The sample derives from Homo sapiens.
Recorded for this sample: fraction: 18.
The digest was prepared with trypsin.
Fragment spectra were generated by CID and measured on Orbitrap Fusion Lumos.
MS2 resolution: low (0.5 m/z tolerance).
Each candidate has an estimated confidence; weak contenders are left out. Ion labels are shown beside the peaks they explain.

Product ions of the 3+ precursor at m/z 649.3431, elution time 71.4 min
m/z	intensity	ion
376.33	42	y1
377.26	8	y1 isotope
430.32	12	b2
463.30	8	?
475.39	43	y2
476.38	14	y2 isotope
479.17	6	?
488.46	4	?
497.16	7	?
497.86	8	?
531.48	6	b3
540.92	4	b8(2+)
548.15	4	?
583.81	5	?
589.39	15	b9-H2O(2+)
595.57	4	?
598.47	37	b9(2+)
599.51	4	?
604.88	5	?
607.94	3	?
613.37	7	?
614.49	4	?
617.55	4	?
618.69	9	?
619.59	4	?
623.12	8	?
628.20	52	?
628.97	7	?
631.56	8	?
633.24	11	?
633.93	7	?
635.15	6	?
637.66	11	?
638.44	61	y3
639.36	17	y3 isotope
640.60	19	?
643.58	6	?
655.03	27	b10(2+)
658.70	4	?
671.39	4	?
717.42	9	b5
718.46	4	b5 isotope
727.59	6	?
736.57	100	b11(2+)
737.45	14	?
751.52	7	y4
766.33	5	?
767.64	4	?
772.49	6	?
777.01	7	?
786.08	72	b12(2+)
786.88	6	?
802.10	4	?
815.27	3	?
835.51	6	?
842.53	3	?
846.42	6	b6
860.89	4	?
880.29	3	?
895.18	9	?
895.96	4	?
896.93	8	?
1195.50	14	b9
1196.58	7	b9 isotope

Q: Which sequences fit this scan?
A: {"[TMT6plex]-SITGEEM[Oxidation]SDIYVK[TMT6plex]": "99%"}

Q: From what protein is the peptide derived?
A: Myoferlin (MYOF, Q9NZM1), residues 1806 to 1818.

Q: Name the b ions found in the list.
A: b2, b3, b5, b6, b8, b9, b10, b11 and b12.

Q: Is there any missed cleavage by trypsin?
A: No missed sites.

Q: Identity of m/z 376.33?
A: m/z 376.33 is assigned as y1, that is, the last residue (K), charge 1+.